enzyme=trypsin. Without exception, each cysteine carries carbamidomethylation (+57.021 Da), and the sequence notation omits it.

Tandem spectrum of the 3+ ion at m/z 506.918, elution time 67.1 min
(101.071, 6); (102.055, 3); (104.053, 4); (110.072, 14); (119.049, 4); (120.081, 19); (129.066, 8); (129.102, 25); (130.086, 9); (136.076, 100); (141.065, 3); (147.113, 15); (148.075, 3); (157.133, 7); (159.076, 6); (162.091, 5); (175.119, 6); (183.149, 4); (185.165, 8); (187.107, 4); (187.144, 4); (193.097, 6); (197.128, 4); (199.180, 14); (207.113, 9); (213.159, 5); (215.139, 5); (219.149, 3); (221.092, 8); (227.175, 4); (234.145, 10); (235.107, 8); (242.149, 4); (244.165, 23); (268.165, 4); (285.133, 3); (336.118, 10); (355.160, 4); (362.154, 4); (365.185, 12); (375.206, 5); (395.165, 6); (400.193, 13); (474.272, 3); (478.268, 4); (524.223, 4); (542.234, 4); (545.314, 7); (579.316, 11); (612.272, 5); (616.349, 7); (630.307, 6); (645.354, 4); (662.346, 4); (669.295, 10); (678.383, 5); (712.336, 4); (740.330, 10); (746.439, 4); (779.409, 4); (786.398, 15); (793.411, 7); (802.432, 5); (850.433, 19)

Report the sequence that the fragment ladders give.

Precursor: m/z 506.918; charge: 3+; neutral mass: 1517.732 Da.

Beginning at water plus a proton (19.018), read the y ions from the C-terminus:
y1 147.113: +128.095 = K
y2 244.165: +97.052 = P
y3 375.206: +131.041 = M
y4 474.272: +99.066 = V
y5 545.314: +71.042 = A
y6 616.349: +71.035 = A
y7 779.409: +163.060 = Y
MH+ exceeds the last y ion by 739.33, corresponding to a stretch that the mass alone does not identify

Stepping through the b ions from the N-terminus, beginning from a proton (1.007):
b 400.193: +399.186 = a stretch that the mass alone does not identify
b 612.272: +212.079 = a gap that could be D + P
b 669.295: +57.023 = G
b 740.330: +71.035 = A

That gives [gap 399.186][gap 212.079]GAYAAVMPK; these steps do not settle the rest.

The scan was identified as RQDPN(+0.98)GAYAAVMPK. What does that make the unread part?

RQD accounts for the 399.186 gap (calc. 399.187).
PN(+0.98) accounts for the 212.079 gap (calc. 212.080).
Total: 1517.730 Da calculated, 1517.732 Da from the precursor.

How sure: 0.98
Interpreted peaks: 101.071 is Q immonium | 104.053 is M immonium | 129.066 is internal-GA | 129.102 is y1-H2O | 130.086 is y1-NH3 | 136.076 is Y immonium | 147.113 is y1 | 207.113 is internal-AY-CO | 235.107 is internal-AY | 242.149 is internal-AAV | 244.165 is y2 | 362.154 is b7-NH3++ | 375.206 is y3 | 400.193 is b3 | 474.272 is y4 | 545.314 is y5 | 612.272 is b5 | 616.349 is y6 | 669.295 is b6 | 712.336 is a7 | 740.330 is b7 | 779.409 is y7